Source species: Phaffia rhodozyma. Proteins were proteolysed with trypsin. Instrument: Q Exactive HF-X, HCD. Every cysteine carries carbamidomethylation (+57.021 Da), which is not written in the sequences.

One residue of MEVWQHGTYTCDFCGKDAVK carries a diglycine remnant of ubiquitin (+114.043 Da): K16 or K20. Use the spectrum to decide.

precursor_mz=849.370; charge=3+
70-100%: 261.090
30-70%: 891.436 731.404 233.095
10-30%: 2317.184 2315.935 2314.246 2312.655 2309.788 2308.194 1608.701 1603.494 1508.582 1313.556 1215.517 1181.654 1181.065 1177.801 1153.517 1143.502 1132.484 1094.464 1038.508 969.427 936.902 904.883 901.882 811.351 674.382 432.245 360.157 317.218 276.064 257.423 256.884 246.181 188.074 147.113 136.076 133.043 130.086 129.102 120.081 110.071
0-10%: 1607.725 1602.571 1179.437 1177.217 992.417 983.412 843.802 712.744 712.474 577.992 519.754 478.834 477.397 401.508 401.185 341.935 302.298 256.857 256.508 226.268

y1 at 147.113, y3 at 317.218 and y4 at 432.245 will fit K16 but will not fit K20. The modification is on K16: MEVWQHGTYTCDFCGK(+114.04)DAVK.

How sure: near certain
Explained peaks: imm H (110.07); imm F (120.08); y1-H2O (129.10); y1-NH3 (130.09); imm C(cam) (133.04); imm Y (136.08); y1 (147.11); a2 (233.10); y2 (246.18); b2 (261.09); int(CD) (276.06); y3 (317.22); b3 (360.16); y4 (432.25); y8++ (519.75); y5 (674.38); y6 (731.40); b6 (811.35); y7 (891.44); y15++ (936.90); b8 (969.43); y16-NH3++ (992.42); y8 (1038.51); b9 (1132.48); y18++ (1143.50); y9 (1153.52); b10-H2O (1215.52); y10 (1313.56); b12 (1508.58)